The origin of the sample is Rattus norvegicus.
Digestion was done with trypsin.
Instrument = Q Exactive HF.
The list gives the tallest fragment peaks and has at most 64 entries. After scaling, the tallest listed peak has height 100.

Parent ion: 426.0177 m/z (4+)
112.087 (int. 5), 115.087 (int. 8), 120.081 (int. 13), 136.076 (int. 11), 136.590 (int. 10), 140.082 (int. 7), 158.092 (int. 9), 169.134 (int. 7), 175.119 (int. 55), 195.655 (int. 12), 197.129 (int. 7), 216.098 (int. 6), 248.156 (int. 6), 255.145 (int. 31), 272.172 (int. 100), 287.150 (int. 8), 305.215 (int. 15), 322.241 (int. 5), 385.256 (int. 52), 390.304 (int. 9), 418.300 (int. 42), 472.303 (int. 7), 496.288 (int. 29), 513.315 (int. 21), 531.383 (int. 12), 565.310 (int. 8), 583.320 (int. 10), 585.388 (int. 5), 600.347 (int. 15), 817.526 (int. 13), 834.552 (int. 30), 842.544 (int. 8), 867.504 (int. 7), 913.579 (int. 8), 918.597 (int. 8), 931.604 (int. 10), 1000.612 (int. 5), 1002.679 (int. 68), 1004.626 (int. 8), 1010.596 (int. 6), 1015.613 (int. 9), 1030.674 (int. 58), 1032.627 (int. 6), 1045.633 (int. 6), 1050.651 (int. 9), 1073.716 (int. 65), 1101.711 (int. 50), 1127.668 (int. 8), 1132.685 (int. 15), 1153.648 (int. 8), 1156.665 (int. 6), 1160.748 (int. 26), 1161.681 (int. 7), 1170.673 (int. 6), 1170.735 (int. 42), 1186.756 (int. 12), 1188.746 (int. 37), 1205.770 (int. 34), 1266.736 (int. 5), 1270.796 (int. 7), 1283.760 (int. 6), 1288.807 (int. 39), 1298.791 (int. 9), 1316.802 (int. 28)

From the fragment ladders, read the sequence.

The 4+ precursor at m/z 426.0177 corresponds to a neutral mass of 1700.042 Da.

y ladder as read from the C-terminus, with water plus a proton (19.018) as the base:
y1 175.119: +156.101 = R
y2 272.172: +97.053 = P
y3 385.256: +113.084 = L/I
y4 513.315: +128.059 = Q
y5 600.347: +87.032 = S
y ion 867.504: +267.157 = an unassigned stretch
y ion 1170.673: +303.169 = a gap (could be F + R, in either order)
y ion 1283.760: +113.087 = L/I
Last y ion to MH+: 417.29 = L/I with the terminal +304.21

We read the b series from the N-terminus, starting from a proton (1.007):
b1 418.300: +417.293 = L/I with the terminal +304.21
b2 531.383: +113.083 = L/I
b4 834.552: +303.169 = a gap (could be F + R, in either order)
b5 931.604: +97.052 = P
b6 1030.674: +99.070 = V
b7 1101.711: +71.037 = A
b8 1188.746: +87.035 = S
b9 1316.802: +128.056 = Q
Going from the last b ion to the whole peptide (MH+ minus water): 366.24 = an unassigned stretch

These singly charged ions give only part of the sequence: [TMTpro]-LL<303.169>PVASQLPR. I and L are not distinguished.

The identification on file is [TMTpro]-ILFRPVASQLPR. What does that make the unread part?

303.169 Da is FR, whose residues add up to 303.170.
Whole peptide: calculated 1700.042 Da, measured 1700.042.

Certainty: 0.99
Matched peaks: 112.09 R-NH3 immonium, 120.08 F immonium, 136.59 y2++, 158.09 y1-NH3, 169.13 internal PV-CO, 175.12 y1, 197.13 internal PV, 216.10 internal SQ, 255.15 y2-NH3, 272.17 y2, 305.22 cleaved tag, 385.26 y3, 390.30 a1, 418.30 b1, 496.29 y4-NH3, 513.32 y4, 531.38 b2, 583.32 y5-NH3, 600.35 y5, 817.53 b4-NH3, 834.55 b4, 867.50 y8, 931.60 b5, 1002.68 a6, 1030.67 b6, 1073.72 a7, 1101.71 b7, 1153.65 y10-NH3, 1160.75 a8, 1170.67 y10, 1170.74 b8-H2O, 1188.75 b8, 1266.74 y11-NH3, 1283.76 y11, 1288.81 a9, 1298.79 b9-H2O, 1316.80 b9